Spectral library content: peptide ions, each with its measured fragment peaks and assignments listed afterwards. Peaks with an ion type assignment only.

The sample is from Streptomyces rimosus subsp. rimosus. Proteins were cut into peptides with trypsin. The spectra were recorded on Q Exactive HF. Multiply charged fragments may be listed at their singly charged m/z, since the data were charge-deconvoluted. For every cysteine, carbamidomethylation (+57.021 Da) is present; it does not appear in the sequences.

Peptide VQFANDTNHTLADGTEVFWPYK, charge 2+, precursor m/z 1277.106
(407.230 100)[y3] (593.310 29)[y4] (1312.627 21)[b12] (1427.665 19)[b13] (1126.562 17)[y9] (1241.594 15)[b11] (233.129 15)[internal-PY-CO] (228.135 14)[b2] (1714.769 14)[b16] (310.177 13)[y2]
(1027.459 13)[b9] (261.124 12)[internal-PY] (1960.916 12)[b18] (1813.846 11)[b17] (1128.510 11)[b10] (1696.758 11)[b16-H2O] (740.378 10)[y5] (2326.074 10)[y20] (1663.821 9)[y14] (1425.718 8)[y12]
(1943.869 8)[b18-NH3] (2119.970 7)[a19 isotope] (375.205 7)[b3] (1223.565 7)[b11-H2O] (2147.011 6)[b19] (1526.744 6)[y13] (1567.710 6)[b15-H2O] (389.220 5)[y3-H2O] (2118.983 5)[a19] (448.183 5)[internal-FAND]
(857.896 4)[b16++] (1268.112 4)[p-H2O++] (1090.006 4)[y19++] (1054.488 4)[y18++] (1785.834 4)[a17] (839.438 3)[y6] (575.296 3)[y4-H2O] (1111.486 3)[b10-NH3] (2129.954 3)[b19-NH3] (1795.830 3)[b17-H2O]
(1796.811 3)[b17-NH3] (447.203 3)[internal-WPY] (1009.437 3)[b9-H2O]
Reliability: very strong, 99%

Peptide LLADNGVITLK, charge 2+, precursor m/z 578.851
(86.097 100)[Imm-L/I] (199.181 58)[a2] (930.526 40)[y9] (227.176 21)[b2] (859.492 14)[y8] (361.245 14)[y3] (474.329 11)[y4] (147.113 9)[y1] (744.462 9)[y7] (271.141 6)[internal-NGV]
(129.103 5)[y1-H2O] (630.419 4)[y6] (157.134 4)[internal-LA-CO] (1043.619 3)[y10] (185.129 3)[internal-LA] (130.087 3)[y1-NH3] (260.197 3)[y2] (842.463 2)[y8-NH3] (386.167 2)[internal-DNGV] (298.212 2)[b3]
Reliability: very strong, 99%

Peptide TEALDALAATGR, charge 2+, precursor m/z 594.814
(231.098 100)[b2] (774.412 72)[y8] (203.103 69)[a2] (958.533 61)[y10] (302.135 57)[b3] (659.384 47)[y7] (86.097 43)[Imm-L/I] (475.264 42)[y5] (887.495 36)[y9] (588.348 28)[y6]
(404.226 16)[y4] (300.156 14)[internal-ALD] (175.120 13)[y1] (157.134 10)[internal-AL-CO] (371.194 8)[internal-ALDA] (185.129 7)[internal-AL] (284.126 6)[b3-H2O] (333.190 5)[y3] (232.141 4)[y2] (84.045 4)[Imm-E-H2O]
(229.117 4)[internal-LD] (102.056 4)[Imm-E] (201.088 4)[internal-EA] (316.162 4)[y3-NH3] (213.087 4)[b2-H2O] (158.093 4)[y1-NH3] (159.077 3)[internal-TG] (583.268 3)[b6-H2O] (512.232 3)[b5-H2O] (187.071 3)[internal-DA]
(201.124 2)[internal-LD-CO]
Reliability: very strong, 99%

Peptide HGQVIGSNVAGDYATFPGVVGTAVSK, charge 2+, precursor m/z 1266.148
(914.534 100)[y10] (1617.771 63)[b16] (562.321 44)[y6] (535.300 37)[b5] (422.216 34)[b4] (1599.752 30)[b16-H2O] (1135.554 28)[b12] (963.503 25)[b10] (661.392 24)[y7] (1470.693 24)[b15]
(892.464 24)[b9] (1639.842 21)[y17] (1061.610 20)[y11] (234.146 19)[y2] (1396.755 18)[y14] (1452.693 18)[b15-H2O] (1369.657 17)[b14] (1870.917 16)[b19] (1969.975 15)[b20] (793.402 15)[b8]
(323.146 15)[b3] (195.089 14)[b2] (1162.644 13)[y12] (333.212 12)[y3] (1997.010 12)[y21] (1568.809 12)[y16] (1298.626 11)[b13] (404.252 10)[y4] (394.222 9)[a4] (353.219 9)[internal-PGVV]
(305.135 8)[b3-H2O] (507.305 8)[a5] (1738.899 7)[y18] (254.150 6)[internal-PGV] (1020.510 6)[b11] (329.183 6)[internal-VGTA] (679.352 5)[b7] (1233.682 5)[y13] (1589.772 5)[a16] (285.156 5)[internal-GQV]
(896.527 5)[y10-H2O] (2110.057 4)[y22] (410.241 4)[internal-PGVVG] (592.321 4)[b6]
Reliability: very strong, 99%